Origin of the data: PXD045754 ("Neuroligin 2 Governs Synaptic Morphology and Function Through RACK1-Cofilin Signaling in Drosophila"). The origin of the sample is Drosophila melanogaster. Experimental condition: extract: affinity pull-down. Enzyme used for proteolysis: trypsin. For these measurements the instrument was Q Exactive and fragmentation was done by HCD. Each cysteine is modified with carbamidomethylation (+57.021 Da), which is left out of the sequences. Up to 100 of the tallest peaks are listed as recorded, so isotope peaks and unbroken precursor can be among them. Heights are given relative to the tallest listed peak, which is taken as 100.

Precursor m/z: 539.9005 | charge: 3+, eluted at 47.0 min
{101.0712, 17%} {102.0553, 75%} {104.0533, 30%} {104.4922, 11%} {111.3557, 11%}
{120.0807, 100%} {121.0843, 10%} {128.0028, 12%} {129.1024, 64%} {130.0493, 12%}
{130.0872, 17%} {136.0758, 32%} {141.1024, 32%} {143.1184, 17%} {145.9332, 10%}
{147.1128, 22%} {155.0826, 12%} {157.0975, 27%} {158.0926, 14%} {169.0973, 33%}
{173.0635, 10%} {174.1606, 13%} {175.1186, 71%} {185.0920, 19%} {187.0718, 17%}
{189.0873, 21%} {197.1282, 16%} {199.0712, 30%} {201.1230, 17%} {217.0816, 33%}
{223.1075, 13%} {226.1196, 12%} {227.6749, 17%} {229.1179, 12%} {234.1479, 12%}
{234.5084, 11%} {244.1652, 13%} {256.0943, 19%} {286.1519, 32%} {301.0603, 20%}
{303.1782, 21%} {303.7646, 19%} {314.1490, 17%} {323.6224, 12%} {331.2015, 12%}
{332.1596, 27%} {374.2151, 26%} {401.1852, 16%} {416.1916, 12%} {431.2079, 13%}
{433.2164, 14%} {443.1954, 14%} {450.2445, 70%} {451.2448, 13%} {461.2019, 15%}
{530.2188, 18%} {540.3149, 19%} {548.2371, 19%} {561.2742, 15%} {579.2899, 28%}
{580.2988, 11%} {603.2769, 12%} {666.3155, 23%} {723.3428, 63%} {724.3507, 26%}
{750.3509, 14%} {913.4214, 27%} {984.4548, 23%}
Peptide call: SPFSEMSEGSEFQR (prob. 99%)
Elemental formula: C68H100N18O26S; Mass error: +1.2 ppm; Protein's organism: Drosophila melanogaster
Identified fragments: 120.0807 is Imm-F; 102.0553 is Imm-E; 175.1186 is y1; 450.2445 is y3; 723.3428 is y6; 217.0816 is internal SE; 286.1519 is y2-17; 104.0533 is Imm-M; 199.0712 is internal SE-18; 579.2899 is y4; 332.1596 is b3; 157.0975 is a2; 724.3507 is y6 13C; 666.3155 is y5; 303.1782 is y2; 189.0873 is internal SE-28; 185.0920 is b2; 548.2371 is b5; 530.2188 is b5-18; 187.0718 is internal EG; 314.1490 is b3-18; 101.0712 is Imm-Q; 401.1852 is b4-18; 561.2742 is y4-18; 461.2019 is y8-18^2; 158.0926 is y1-17; 433.2164 is y3-17; 451.2448 is y3 13C; 580.2988 is y4 13C; 121.0843 is Imm-F 13C